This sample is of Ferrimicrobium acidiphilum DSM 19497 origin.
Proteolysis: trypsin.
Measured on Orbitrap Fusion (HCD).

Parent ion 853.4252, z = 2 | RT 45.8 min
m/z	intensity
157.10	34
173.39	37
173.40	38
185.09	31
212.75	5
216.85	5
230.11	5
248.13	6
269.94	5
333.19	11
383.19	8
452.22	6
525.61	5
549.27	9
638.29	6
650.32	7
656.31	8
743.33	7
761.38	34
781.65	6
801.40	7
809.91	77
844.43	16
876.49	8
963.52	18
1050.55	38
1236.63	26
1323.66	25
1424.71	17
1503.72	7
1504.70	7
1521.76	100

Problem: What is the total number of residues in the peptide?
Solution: It contains 15 residues.

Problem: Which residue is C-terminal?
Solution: K = lysine.

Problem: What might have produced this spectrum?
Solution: SPPTSWSSLLTSQ(+0.98)WK (high, 95%)

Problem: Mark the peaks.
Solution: 333.19 = y2; 549.27 = y4; 650.32 = y5; 876.49 = y7; 963.52 = y8; 1050.55 = y9; 1236.63 = y10; 1323.66 = y11; 1424.71 = y12; 1521.76 = y13; 761.38 = y13^2+; 809.91 = y14^2+; 185.09 = b2; 383.19 = b4; 656.31 = b6; 743.33 = b7; 801.40 = y14-NH3^2+; 452.22 = b5-H2O; 638.29 = b6-H2O; 157.10 = a2; 844.43 = precursor-H2O^2+